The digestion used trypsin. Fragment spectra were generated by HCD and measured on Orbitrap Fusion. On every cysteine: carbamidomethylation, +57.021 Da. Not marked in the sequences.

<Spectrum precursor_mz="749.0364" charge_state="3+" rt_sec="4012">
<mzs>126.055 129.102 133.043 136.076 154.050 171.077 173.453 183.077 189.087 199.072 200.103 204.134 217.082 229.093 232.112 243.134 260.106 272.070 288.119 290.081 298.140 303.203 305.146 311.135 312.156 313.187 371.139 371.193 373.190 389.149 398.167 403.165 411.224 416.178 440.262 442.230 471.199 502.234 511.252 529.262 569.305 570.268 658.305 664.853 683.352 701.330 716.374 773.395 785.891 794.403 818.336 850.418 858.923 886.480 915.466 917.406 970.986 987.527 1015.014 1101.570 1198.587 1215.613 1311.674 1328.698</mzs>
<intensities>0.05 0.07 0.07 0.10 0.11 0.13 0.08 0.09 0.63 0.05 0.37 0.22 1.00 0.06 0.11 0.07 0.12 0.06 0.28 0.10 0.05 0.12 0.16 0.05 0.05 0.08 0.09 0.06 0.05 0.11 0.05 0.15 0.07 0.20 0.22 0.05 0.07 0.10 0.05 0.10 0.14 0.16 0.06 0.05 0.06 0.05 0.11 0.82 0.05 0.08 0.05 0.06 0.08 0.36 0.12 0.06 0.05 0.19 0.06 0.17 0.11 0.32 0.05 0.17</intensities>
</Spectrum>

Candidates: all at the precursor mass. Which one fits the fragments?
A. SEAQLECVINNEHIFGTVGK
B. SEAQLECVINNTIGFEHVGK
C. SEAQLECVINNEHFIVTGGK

Answer: B

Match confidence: secure, 99%
Labelled peaks: 129.10 y1-H2O; 133.04 Imm-C(cam); 189.09 a2; 199.07 b2-H2O; 200.10 internal AQ; 204.13 y2; 217.08 b2; 229.09 internal NN; 232.11 internal CV-CO; 243.13 internal LE; 260.11 internal CV; 272.07 internal EC-H2O; 288.12 b3; 290.08 internal EC; 303.20 y3; 313.19 internal AQL; 371.14 internal ECV-H2O; 371.19 internal QLE; 373.19 internal CVI; 389.15 internal ECV; 398.17 b4-H2O; 403.17 internal LEC; 416.18 b4; 440.26 y4; 442.23 internal EAQL; 471.20 internal GFEH; 502.23 internal LECV; 511.25 b5-H2O; 529.26 b5; 569.31 y5; 658.31 b6; 664.85 y12 2+; 716.37 y6; 773.40 y7; 785.89 y14-NH3 2+; 794.40 y14 2+; 818.34 b7; 850.42 y15-NH3 2+; 858.92 y15 2+; 886.48 y8; 915.47 y16 2+; 917.41 b8; 970.99 y17-NH3 2+; 987.53 y9; 1015.01 y18 2+; 1101.57 y10; 1198.59 y11-NH3; 1215.61 y11; 1311.67 y12-NH3; 1328.70 y12